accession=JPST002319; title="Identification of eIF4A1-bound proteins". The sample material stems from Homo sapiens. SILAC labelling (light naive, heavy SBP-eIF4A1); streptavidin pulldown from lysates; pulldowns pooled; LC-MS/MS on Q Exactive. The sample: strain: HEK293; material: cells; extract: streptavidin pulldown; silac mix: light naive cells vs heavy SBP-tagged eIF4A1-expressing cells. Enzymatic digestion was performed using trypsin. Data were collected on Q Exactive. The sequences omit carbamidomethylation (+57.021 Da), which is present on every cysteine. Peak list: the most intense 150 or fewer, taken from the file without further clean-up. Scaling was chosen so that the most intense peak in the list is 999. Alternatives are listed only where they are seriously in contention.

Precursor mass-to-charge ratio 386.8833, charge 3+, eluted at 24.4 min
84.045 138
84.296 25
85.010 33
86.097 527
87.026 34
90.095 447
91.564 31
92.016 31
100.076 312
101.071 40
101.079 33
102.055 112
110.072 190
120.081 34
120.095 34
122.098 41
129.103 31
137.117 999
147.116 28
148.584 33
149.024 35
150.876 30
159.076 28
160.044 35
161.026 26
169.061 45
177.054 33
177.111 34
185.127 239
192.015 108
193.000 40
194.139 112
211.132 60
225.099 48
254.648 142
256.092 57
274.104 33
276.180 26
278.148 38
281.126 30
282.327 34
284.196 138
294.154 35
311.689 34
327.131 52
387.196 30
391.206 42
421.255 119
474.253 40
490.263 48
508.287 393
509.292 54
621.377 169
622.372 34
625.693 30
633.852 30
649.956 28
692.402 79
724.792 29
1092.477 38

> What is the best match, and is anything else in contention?
GK[+8.0142]EGSALSHVR[+10.0083], probability 0.98

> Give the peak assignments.
84.045 is E-H2O immonium; 86.097 is L/I immonium; 102.055 is E immonium; 110.072 is H immonium; 177.111 is b(2)-NH3; 185.127 is y(1); 194.139 is b(2); 211.132 is y(3)++; 254.648 is y(4)++; 256.092 is EGS-H2O internal; 274.104 is EGS internal; 284.196 is y(2); 421.255 is y(3); 474.253 is y(9)-H2O++; 508.287 is y(4); 509.292 is y(4) 13C; 621.377 is y(5); 692.402 is y(6)

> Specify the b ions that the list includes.
b2.

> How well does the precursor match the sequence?
Compared with the calculated m/z (386.8830), the error amounts to +0.8 ppm.